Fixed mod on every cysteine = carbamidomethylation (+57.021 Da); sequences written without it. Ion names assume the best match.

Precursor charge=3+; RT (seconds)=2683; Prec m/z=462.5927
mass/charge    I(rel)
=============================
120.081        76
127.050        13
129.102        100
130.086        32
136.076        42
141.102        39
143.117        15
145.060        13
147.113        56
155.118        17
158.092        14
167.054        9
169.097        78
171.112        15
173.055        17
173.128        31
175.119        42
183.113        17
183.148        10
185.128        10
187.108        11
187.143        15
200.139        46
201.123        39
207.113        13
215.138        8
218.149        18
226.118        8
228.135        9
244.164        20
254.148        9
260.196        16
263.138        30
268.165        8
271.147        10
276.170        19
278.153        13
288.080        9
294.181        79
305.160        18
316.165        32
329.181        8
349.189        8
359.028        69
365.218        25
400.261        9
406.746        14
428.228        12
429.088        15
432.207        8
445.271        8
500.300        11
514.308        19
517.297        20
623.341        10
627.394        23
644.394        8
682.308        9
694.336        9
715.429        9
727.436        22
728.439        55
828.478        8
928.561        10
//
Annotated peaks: y1 147.113; y2 218.149; y5 517.297; y7 727.436; y8 828.478; b2 228.135; y1-H2O 129.102; y1-NH3 130.086; y2-NH3 201.123; y3-H2O 329.181; a2 200.139
Shortlist:
* NISDKTPLGIEAK - 0.99
PTMs: none
Calculated monoisotopic mass: 1384.7562 Da
Precursor mass error: +0.1 ppm
Intensity explained: 24%
Backbone bonds with an ion: 6 of 12
Residues the ladder does not order: N1-I2, S3-K5, P7-L8, G9-E11

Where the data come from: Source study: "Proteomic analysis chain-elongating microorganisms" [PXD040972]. The digestion used trypsin. Note that the data were acquired on Q Exactive with HCD fragmentation.